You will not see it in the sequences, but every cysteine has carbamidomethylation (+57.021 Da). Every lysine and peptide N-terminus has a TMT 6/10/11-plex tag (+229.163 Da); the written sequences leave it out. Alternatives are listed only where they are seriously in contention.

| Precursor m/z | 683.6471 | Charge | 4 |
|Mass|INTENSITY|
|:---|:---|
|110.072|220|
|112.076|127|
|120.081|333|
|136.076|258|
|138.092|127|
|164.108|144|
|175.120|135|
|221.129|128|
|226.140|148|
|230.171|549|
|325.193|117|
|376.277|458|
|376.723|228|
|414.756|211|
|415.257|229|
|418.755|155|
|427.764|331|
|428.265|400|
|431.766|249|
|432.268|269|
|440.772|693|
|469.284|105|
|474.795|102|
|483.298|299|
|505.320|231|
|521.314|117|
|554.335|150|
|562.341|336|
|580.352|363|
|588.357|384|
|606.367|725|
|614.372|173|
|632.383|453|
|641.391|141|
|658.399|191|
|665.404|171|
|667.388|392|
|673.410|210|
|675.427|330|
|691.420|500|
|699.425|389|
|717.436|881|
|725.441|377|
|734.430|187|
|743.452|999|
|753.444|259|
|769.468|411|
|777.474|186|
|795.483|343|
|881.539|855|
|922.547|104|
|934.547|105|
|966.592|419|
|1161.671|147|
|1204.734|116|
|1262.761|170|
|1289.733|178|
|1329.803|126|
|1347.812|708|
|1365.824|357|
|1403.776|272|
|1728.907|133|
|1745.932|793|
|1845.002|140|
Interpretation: EMSKLNQNLNDVLVGLEK
Confidence in the match: very high
Modified residues: only the fixed ones
Chemical formula: C111[13C]12H210N27[15N]3O36S
Share of listed intensity explained: 18%
Backbone bonds with an ion: 9 of 17
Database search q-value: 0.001
Protein match: Myc box-dependent-interacting protein 1 (BIN1, O00499)
Precursor neutral mass: 2730.559 Da
Assigned peaks:
whole tag	230.171
y1	376.277
y2	505.320
y4-17	658.399
y4	675.427
b4	934.547
b6	1161.671
b7	1289.733
b8	1403.776
b11-17	1728.907
b11	1745.932
b12	1845.002

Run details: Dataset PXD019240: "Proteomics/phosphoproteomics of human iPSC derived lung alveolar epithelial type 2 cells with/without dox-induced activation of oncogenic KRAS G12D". The material is from Homo sapiens. Conditions of this sample: strain: iPSC line with NKX2-1 GFP and SFTPC tdTomato reporters; material: iPSC-derived alveolar epithelial type 2 cells; genotype: doxycycline-inducible KRAS G12D in AAVS1; extract: whole proteome; tmt mix: doxycycline vs vehicle. Enzyme: trypsin. Instrument | Q Exactive HF-X. Where isotope peaks gave a fragment's charge, it was converted to its singly charged m/z.